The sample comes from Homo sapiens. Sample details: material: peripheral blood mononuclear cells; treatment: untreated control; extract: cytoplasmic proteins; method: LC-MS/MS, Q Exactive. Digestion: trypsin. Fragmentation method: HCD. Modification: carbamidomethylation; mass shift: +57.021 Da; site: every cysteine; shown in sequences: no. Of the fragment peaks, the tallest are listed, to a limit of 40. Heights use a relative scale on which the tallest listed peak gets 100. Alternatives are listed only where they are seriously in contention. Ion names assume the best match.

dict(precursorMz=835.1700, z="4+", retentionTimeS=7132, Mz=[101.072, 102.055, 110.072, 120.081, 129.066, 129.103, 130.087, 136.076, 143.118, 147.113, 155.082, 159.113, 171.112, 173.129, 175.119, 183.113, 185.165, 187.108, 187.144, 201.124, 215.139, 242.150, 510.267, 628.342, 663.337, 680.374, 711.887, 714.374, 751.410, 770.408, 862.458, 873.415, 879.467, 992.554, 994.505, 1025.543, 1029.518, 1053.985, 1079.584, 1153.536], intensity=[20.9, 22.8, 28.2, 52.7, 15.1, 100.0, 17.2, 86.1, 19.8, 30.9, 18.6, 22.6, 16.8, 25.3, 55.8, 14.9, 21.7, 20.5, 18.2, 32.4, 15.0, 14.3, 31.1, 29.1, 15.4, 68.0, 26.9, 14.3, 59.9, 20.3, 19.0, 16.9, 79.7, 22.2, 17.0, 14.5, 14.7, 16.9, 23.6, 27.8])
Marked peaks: {"immonium Q": 101.07, "immonium E": 102.06, "int(GA)": 129.07, "immonium Y": 136.08, "int(LG-CO)": 143.12, "int(LG)": 171.11, "int(VT-CO)": 173.13, "y1": 175.12, "int(VT-H2O)": 183.11, "int(TI-CO)": 187.14, "int(VT)": 201.12, "int(TI)": 215.14, "int(QL)": 242.15, "y4": 510.27, "y6": 680.37, "y7": 751.41, "b14++": 770.41, "y8": 879.47, "y9": 992.55, "y10": 1079.58}
Best hit: KVEGQLGCKPEVTIECTGAEASIQAGIYATR with an M+1 precursor
P(correct): 0.90
Formula: C141H234N40O49S2
Theoretical neutral mass: 3335.6490 Da
Cleavages seen: 8 of 30
Protein match: Sorbitol dehydrogenase (SORD, Q00796)
Location: 235-265
Species: Homo sapiens